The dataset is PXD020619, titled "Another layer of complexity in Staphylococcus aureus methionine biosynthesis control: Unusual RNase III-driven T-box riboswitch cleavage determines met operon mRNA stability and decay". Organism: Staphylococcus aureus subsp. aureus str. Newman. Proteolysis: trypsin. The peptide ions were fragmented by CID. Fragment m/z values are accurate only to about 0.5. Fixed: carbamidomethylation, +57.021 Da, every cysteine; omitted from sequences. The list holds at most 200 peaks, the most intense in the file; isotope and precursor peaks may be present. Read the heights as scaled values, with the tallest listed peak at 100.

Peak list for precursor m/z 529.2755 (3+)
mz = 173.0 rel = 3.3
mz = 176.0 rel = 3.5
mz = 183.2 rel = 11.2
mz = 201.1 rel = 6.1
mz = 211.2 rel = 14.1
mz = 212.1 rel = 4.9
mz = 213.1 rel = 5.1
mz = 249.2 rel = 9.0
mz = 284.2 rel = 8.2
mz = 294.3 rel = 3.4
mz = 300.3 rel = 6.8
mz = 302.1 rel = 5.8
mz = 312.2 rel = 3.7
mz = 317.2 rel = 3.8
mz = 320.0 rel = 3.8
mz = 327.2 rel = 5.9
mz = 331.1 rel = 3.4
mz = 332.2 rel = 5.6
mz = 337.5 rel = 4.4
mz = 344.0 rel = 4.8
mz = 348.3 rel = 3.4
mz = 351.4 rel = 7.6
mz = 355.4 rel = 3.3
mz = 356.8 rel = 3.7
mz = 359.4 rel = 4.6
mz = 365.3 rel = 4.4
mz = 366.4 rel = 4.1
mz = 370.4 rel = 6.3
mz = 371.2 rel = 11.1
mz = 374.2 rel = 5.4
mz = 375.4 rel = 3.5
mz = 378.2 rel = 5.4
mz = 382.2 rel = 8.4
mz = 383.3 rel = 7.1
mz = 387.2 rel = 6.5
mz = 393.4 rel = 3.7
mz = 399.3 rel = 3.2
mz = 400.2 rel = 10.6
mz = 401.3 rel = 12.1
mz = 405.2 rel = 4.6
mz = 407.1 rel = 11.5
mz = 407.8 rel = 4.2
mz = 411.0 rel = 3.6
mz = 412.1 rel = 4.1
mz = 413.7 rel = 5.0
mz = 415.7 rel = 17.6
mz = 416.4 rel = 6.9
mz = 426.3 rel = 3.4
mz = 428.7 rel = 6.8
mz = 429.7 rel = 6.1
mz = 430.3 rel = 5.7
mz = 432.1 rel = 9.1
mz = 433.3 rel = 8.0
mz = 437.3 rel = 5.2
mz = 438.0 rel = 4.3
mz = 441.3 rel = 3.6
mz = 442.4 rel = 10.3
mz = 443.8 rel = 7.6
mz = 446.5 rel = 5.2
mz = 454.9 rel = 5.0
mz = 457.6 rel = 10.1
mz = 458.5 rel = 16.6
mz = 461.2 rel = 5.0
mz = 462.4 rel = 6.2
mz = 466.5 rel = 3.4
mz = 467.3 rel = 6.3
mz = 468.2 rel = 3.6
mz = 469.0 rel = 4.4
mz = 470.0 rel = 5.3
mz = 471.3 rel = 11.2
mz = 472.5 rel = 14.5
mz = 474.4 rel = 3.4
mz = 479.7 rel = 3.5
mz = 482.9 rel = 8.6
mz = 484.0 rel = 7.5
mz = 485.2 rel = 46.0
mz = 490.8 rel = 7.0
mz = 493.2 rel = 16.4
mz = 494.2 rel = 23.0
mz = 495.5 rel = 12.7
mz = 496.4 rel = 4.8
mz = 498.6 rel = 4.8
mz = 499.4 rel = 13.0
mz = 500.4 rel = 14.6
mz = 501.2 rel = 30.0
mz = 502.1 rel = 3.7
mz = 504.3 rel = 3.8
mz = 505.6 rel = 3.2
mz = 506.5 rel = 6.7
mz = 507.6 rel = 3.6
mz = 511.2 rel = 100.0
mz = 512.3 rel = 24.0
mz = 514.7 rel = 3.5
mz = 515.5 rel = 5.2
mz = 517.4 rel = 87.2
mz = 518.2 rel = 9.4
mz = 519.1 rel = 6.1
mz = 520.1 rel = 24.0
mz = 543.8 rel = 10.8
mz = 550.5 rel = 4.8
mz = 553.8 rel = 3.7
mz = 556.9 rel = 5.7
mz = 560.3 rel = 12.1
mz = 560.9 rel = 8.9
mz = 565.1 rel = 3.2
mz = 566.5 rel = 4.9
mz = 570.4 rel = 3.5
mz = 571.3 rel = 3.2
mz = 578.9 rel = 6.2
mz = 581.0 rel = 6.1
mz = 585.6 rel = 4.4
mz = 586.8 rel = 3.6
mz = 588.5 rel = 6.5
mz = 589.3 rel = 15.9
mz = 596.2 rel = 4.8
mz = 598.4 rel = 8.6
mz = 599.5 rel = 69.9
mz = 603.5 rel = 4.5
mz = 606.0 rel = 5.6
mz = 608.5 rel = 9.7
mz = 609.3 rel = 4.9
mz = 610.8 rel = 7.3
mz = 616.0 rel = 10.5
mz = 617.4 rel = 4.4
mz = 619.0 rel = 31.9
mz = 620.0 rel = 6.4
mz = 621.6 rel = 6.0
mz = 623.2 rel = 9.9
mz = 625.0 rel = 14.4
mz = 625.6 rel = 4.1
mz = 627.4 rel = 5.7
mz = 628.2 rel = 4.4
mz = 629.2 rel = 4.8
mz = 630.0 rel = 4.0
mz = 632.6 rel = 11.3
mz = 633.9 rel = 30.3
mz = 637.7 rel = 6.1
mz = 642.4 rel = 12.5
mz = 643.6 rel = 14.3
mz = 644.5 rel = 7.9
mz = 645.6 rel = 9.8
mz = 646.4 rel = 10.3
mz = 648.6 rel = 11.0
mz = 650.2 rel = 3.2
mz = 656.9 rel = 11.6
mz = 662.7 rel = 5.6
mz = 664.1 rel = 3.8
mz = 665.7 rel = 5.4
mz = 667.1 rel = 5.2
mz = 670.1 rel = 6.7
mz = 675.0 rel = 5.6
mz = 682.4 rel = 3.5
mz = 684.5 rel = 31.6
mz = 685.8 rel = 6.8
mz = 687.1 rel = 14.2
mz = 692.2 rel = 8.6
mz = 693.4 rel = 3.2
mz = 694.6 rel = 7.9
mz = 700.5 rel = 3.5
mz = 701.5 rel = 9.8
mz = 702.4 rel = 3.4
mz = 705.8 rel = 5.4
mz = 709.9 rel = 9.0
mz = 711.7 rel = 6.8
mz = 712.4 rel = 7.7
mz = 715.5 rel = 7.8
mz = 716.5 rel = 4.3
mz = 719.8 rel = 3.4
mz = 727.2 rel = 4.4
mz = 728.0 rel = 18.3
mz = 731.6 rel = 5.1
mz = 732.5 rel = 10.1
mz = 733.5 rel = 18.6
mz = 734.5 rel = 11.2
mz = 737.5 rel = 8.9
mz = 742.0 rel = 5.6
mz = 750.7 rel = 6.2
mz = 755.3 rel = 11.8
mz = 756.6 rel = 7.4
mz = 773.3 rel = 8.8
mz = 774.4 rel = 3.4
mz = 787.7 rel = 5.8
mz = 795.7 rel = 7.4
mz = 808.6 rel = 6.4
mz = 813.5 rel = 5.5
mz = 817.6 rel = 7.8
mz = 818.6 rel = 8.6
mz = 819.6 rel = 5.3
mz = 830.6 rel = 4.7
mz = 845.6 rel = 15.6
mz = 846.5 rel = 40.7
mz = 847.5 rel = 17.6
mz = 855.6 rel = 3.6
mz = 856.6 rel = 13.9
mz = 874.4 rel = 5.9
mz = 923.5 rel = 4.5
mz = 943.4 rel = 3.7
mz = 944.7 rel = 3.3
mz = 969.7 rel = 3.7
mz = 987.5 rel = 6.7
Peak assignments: 371.2 = y2, 500.4 = y3, 599.5 = y4, 712.4 = y5, 813.5 = y6, 471.3 = y7 2+, 773.3 = b7, 874.4 = b8, 987.5 = b9, 494.2 = b9 2+, 543.8 = b10 2+, 608.5 = b11 2+, 701.5 = b12 2+, 684.5 = y11-H2O 2+, 183.2 = b2-H2O, 485.2 = b9-H2O 2+, 774.4 = b7 M+1
Peptide call: ISSEDIQTLVEWR(+10)
Chance of being right: 0.99
Other contenders: none
Mods: a heavy SILAC label on R13 | Formula: C63[13C]6H110N14[15N]4O24 | Calculated mass: 1584.8023 Da | Precursor mass error: +1.5 ppm | Share of listed intensity explained: 16% | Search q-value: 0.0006 | Organism: Staphylococcus aureus | Precursor neutral mass: 1584.805 Da | Residues the ladder does not order: I1-I6